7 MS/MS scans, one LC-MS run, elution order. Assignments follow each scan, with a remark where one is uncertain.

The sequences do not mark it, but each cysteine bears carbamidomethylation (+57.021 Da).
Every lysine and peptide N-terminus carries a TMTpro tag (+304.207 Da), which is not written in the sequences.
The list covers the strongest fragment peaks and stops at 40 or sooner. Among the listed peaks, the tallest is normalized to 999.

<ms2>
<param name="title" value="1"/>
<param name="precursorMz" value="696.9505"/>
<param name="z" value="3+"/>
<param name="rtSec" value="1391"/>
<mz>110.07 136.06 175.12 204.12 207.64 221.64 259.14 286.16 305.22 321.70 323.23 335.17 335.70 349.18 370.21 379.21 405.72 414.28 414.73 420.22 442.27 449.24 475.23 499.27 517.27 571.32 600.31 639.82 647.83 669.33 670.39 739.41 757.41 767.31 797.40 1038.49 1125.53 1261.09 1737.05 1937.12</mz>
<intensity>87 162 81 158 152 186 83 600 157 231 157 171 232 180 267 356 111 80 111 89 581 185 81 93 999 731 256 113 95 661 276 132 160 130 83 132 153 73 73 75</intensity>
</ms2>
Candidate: HEVSAS(+79.97)TQS(+79.97)T(+79.97)PASSR (0.90)
Precursor mass error: +0.4 ppm; Bond coverage: 9 of 14
Fragment ions:
175.12: y1
349.18: y3
420.22: y4
517.27: y5
259.14: y5++
442.27: b1
221.64: b1++
571.32: b2
286.16: b2++
670.39: b3
335.70: b3++
757.41: b4
379.21: b4++
414.73: b5++
499.27: y5-H2O
600.31: y6-H3PO4
767.31: y7-H3PO4
739.41: b4-H2O
370.21: b4-H2O++
405.72: b5-H2O++
449.24: b6-H3PO4++
414.28: a1
110.07: immonium H
305.22: whole tag

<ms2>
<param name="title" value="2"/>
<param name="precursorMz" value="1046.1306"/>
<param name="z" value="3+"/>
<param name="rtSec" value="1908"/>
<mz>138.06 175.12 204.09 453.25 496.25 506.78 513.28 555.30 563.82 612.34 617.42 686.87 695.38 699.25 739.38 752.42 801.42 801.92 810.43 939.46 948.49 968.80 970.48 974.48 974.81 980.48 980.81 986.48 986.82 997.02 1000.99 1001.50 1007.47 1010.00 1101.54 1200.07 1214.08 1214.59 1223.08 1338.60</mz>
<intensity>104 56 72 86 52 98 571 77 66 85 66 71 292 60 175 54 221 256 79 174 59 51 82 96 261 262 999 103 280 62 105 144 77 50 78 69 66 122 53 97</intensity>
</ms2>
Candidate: RREEGPPPPS(+79.97)PDGASS(+79.97)DAEPEPPSGR as its M+1 isotope (0.50); or RREEGPPPPS(+79.97)PDGAS(+79.97)SDAEPEPPSGR as its M+1 isotope (0.40)
Same sequence; the site is what is uncertain.
Fragment ions for the leading candidate:
175.12: y1
513.28: y5
739.38: y7
939.46: y9
617.42: b2
563.82: b7++
612.34: b8++
496.25: y5-NH3
1338.60: y14-H3PO4
506.78: b6-NH3++
555.30: b7-NH3++
695.38: b10-H3PO4++
801.42: b12-H3PO4++
801.92: b12-H3PO4++ M+1

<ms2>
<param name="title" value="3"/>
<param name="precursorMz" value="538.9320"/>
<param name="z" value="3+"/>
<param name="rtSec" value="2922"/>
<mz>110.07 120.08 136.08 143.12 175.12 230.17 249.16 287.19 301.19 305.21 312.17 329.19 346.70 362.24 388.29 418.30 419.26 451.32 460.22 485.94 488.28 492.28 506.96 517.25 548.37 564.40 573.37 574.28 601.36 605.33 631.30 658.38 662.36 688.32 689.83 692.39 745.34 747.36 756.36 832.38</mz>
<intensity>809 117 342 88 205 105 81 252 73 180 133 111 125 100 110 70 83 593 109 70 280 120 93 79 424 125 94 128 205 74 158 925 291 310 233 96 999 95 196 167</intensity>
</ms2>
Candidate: GGS(+79.97)LGLGGGGGMGPR as its M+1 isotope (0.99)
Bond coverage: 10 of 14
Fragment ions:
175.12: y1
329.19: y3
517.25: y5
574.28: y6
631.30: y7
688.32: y8
745.34: y9
362.24: b1
419.26: b2
756.36: b5
312.17: y3-NH3
488.28: b3-H3PO4
601.36: b4-H3PO4
658.38: b5-H3PO4
305.21: whole tag

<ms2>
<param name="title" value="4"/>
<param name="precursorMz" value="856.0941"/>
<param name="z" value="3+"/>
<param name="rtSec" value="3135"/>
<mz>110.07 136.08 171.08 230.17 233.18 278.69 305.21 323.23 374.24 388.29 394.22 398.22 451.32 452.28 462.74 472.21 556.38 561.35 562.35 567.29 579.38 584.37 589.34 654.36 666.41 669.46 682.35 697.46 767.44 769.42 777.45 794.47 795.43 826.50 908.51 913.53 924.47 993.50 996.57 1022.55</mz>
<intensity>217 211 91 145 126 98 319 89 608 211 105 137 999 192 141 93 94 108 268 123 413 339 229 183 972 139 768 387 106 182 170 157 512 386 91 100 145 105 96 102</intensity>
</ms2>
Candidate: S(+79.97)PLIESTANMDNNQSQK as its M+1 isotope (0.95)
Bond coverage: 10 of 16
Fragment ions:
451.32: y1
579.38: y2
666.41: y3
794.47: y4
908.51: y5
1022.55: y6
472.21: b1
682.35: b3
795.43: b4
924.47: b5
562.35: y2-NH3
777.45: y4-NH3
584.37: b3-H3PO4
697.46: b4-H3PO4
826.50: b5-H3PO4
913.53: b6-H3PO4
993.50: b6-H2O
654.36: a3
767.44: a4
305.21: whole tag

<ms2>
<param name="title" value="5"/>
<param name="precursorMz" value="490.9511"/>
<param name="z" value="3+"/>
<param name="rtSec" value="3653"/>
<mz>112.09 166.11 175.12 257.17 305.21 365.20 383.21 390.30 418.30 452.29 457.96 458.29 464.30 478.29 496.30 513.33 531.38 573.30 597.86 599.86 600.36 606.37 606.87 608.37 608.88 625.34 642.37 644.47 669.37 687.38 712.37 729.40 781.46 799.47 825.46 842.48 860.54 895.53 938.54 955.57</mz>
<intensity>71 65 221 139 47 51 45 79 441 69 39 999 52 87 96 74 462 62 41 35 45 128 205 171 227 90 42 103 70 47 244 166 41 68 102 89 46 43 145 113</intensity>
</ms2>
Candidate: ILLSELS(+79.97)RR (0.99)
Precursor mass error: +1.6 ppm; Bond coverage: 6 of 8
Fragment ions:
175.12: y1
166.11: y2++
418.30: b1
531.38: b2
644.47: b3
860.54: b5
513.33: y4-H3PO4
257.17: y4-H3PO4++
642.37: y5-H3PO4
729.40: y6-H3PO4
365.20: y6-H3PO4++
842.48: y7-H3PO4
955.57: y8-H3PO4
478.29: y8-H3PO4++
390.30: a1
458.29: precursor-H3PO4+++
112.09: immonium R-NH3
305.21: whole tag

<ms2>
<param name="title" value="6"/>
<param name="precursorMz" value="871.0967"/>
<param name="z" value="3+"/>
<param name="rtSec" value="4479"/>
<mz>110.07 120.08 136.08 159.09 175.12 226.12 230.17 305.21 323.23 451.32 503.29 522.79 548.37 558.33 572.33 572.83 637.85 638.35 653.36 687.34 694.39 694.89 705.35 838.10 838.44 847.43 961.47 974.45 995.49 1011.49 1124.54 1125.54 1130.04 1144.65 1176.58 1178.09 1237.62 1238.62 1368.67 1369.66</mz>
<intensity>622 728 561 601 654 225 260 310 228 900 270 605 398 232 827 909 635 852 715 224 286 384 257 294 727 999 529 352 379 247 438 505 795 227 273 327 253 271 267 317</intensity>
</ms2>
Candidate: SRENLS(+79.97)AVMLYNPGLEFER as its M+2 isotope (0.85); or none of these (0.15)
Bond coverage: 7 of 18
Fragment ions:
175.12: y1
226.12: y3++
847.43: y7
961.47: y8
1124.54: y9
1237.62: y10
1368.67: y11
522.79: b7-H3PO4++
572.33: b8-H3PO4++
637.85: b9-H3PO4++
694.39: b10-H3PO4++
120.08: immonium F
136.08: immonium Y
305.21: whole tag
572.83: b8-H3PO4++ M+1
638.35: b9-H3PO4++ M+1
694.89: b10-H3PO4++ M+1
1125.54: y9 M+1
1238.62: y10 M+1
1369.66: y11 M+1

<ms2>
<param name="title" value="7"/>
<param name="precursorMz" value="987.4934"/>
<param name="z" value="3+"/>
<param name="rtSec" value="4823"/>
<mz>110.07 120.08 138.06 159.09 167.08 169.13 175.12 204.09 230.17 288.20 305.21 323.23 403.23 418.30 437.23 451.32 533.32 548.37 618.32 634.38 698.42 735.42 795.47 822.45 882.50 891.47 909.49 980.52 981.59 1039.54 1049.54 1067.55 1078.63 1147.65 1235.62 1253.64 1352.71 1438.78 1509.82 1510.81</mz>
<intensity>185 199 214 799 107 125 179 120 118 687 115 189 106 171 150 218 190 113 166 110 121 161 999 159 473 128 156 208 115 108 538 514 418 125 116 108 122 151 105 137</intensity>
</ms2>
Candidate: IDTTSSASWVAGSFS(+79.97)PVSPPVVDLR as its M+1 isotope (0.95)
Bond coverage: 17 of 24
Fragment ions:
175.12: y1
288.20: y2
403.23: y3
698.42: y6
795.47: y7
882.50: y8
1078.63: y10
418.30: b1
533.32: b2
634.38: b3
735.42: b4
822.45: b5
909.49: b6
980.52: b7
1067.55: b8
1253.64: b9
1352.71: b10
1147.65: y11-H3PO4
1438.78: y14-H3PO4
1509.82: y15-H3PO4
891.47: b6-H2O
1049.54: b8-H2O
1235.62: b9-H2O
120.08: immonium F
159.09: immonium W
305.21: whole tag
1510.81: y15-H3PO4 M+1

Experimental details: Sample organism: Homo sapiens. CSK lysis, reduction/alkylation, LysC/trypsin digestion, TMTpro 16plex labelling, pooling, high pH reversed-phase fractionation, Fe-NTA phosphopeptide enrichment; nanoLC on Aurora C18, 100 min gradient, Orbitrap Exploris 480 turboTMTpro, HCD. Digestion of the proteins employed trypsin. The instrument in this experiment was Orbitrap Exploris 480; ions were fragmented by HCD.